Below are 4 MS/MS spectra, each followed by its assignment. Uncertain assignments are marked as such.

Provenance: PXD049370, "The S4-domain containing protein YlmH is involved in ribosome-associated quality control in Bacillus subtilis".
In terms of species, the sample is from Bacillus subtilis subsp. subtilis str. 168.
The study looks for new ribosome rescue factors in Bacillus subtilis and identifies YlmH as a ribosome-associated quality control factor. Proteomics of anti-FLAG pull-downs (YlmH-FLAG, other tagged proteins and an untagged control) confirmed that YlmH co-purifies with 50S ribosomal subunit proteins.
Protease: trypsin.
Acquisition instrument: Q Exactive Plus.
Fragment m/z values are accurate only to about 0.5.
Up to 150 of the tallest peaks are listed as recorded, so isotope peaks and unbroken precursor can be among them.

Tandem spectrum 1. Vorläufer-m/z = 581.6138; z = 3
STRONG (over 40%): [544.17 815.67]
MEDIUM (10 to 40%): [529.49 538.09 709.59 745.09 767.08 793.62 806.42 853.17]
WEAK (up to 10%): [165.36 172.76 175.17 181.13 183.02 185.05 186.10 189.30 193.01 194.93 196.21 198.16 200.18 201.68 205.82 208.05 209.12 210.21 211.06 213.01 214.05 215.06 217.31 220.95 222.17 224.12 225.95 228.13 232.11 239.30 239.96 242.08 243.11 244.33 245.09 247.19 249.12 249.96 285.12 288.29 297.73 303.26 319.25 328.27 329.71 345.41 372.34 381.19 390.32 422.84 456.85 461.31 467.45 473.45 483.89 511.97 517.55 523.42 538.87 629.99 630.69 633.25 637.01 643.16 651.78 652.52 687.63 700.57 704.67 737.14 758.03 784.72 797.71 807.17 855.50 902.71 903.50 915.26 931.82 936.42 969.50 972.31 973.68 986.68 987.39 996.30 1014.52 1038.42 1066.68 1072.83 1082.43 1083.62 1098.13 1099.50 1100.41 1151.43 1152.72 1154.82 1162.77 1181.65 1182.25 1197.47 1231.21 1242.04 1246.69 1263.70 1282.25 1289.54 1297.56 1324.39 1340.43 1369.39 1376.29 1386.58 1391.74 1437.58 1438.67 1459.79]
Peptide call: not identified
Precursor neutral mass: 1741.820 Da

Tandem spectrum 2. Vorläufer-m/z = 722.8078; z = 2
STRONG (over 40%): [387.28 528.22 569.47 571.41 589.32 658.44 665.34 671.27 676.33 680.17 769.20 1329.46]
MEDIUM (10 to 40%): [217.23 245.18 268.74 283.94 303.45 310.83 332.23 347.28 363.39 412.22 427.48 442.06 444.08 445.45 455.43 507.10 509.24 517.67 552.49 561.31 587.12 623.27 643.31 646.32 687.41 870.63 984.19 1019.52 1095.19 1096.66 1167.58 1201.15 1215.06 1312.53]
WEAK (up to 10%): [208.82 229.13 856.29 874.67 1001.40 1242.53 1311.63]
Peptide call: not identified
Precursor neutral mass: 1443.601 Da

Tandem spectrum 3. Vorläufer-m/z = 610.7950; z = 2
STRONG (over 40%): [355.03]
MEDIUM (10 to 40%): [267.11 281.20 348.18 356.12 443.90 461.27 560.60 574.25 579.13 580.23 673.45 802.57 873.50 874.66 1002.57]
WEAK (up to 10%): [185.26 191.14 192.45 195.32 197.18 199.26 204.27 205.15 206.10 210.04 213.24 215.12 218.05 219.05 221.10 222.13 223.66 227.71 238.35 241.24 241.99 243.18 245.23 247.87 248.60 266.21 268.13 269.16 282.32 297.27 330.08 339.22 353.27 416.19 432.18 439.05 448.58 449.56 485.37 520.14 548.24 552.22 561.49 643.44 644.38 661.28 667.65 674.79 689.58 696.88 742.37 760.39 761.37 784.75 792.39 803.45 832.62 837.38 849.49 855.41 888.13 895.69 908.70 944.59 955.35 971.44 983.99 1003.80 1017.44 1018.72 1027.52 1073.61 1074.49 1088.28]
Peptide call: unknown
Precursor neutral mass: 1219.575 Da

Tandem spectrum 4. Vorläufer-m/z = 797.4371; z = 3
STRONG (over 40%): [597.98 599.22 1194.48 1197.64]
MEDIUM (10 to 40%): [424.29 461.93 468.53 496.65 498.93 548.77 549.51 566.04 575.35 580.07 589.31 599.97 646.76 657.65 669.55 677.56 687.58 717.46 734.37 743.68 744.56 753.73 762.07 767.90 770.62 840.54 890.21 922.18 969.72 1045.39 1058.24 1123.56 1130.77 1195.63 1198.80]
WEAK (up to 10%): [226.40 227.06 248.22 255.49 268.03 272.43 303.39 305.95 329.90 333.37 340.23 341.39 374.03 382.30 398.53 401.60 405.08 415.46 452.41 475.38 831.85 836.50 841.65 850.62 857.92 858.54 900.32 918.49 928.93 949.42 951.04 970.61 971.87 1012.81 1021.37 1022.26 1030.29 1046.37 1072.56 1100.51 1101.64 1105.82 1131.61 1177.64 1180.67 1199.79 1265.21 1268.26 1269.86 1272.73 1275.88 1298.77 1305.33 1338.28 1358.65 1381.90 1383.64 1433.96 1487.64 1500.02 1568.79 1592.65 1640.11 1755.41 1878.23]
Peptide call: no reliable match
Precursor neutral mass: 2389.289 Da